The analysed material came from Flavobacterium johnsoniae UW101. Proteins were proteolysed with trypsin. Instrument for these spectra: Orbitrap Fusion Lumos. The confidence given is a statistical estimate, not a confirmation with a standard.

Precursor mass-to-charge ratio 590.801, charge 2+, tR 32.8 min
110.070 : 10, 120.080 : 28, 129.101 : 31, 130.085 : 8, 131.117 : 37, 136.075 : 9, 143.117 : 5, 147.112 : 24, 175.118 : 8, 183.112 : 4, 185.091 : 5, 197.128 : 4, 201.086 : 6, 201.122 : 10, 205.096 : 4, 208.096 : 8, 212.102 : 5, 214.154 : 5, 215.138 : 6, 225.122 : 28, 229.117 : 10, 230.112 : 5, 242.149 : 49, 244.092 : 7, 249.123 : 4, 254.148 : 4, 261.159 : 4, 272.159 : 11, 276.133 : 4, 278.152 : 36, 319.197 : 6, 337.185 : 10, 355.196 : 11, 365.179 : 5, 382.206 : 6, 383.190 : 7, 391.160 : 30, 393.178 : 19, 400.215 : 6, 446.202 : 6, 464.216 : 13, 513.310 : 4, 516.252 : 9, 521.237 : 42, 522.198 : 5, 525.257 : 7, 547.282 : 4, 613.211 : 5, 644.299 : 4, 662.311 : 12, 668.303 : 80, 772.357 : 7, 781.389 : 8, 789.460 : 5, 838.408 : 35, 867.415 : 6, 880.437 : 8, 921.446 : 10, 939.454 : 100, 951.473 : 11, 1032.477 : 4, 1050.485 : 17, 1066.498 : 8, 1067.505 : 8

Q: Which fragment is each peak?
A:
m/z 147.112: y1+ +K
m/z 278.152: y2+ +M
m/z 393.178: y3+ +D
m/z 464.216: y4+ +A
m/z 521.237: y5+ +G
m/z 668.303: y6+ +F
m/z 781.389: y7+ +I
m/z 838.408: y8+ +G
m/z 939.454: y9+ +T
m/z 1067.505: y10+ +Q
m/z 242.149: b2+ +IQ
m/z 400.215: b4+ +TG
m/z 129.101: y1-H2O+
m/z 130.085: y1-NH3+
m/z 446.202: y4-H2O+
m/z 921.446: y9-H2O+
m/z 1050.485: y10-NH3+
m/z 525.257: y10-H2O++
m/z 225.122: b2-NH3+
m/z 382.206: b4-H2O+
m/z 383.190: b4-NH3+
m/z 214.154: a2+
m/z 205.096: int. FG
m/z 212.102: int. QT-H2O
m/z 230.112: int. QT
m/z 244.092: int. GAD
m/z 254.148: int. TGI-H2O
m/z 261.159: int. IF
m/z 272.159: int. TGI
m/z 276.133: int. FGA
m/z 391.160: int. FGAD
m/z 120.080: imm F

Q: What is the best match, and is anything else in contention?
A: IQTGIFGADMK
Probability correct: 99%

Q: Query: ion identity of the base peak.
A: The m/z 939.454 peak is y9+, meaning the last 9 residues (TGIFGADMK), charge 1+.

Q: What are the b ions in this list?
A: b2 and b4.